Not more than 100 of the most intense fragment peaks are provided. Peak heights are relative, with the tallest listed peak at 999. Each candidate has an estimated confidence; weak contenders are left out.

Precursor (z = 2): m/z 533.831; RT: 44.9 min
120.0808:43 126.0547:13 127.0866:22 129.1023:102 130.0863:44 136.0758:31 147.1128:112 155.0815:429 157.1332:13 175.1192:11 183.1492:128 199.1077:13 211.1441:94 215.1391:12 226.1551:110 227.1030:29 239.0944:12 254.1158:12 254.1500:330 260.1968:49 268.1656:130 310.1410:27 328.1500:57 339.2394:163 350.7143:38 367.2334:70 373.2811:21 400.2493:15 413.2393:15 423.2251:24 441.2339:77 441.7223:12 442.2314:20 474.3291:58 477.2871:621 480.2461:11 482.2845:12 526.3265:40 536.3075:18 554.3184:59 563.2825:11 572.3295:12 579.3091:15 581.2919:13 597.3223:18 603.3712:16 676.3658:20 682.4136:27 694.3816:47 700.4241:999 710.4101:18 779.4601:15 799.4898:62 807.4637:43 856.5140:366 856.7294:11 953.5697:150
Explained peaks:
* 147.1128 = y1
* 260.1968 = y2
* 373.2811 = y3
* 474.3291 = y4
* 603.3712 = y5
* 700.4241 = y6
* 350.7143 = y6 2+
* 799.4898 = y7
* 400.2493 = y7 2+
* 856.5140 = y8
* 953.5697 = y9
* 477.2871 = y9 2+
* 211.1441 = b2
* 268.1656 = b3
* 367.2334 = b4
* 694.3816 = b7
* 807.4637 = b8
* 129.1023 = y1-H2O
* 130.0863 = y1-NH3
* 682.4136 = y6-H2O
* 676.3658 = b7-H2O
* 183.1492 = a2
* 339.2394 = a4
* 127.0866 = PG-CO internal
* 155.0815 = PG internal
* 199.1077 = PE-CO internal
* 215.1391 = TI internal
* 227.1030 = PE internal
* 254.1500 = PGV internal
* 310.1410 = PET-H2O internal
* 328.1500 = PET internal
* 441.2339 = PETI internal
* 480.2461 = PGVPE internal
* 554.3184 = PETIL internal
* 581.2919 = PGVPET internal
Top hit: LPGVPETILK [high]
Chemical formula: C50H87N11O14; Theoretical neutral mass: 1065.6434 Da; Intensity explained: 90%; Cleavages seen: 9 of 9; Neutral mass: 1065.647 Da; Residues whose order the peaks leave open: none

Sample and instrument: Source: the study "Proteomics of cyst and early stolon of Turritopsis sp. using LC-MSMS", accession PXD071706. Conditions of this sample: organism: Turritopsis sp; material: cyst; treatment: mechanical injury. Enzyme used for proteolysis: trypsin. Recorded with HCD fragmentation (instrument: LTQ Orbitrap).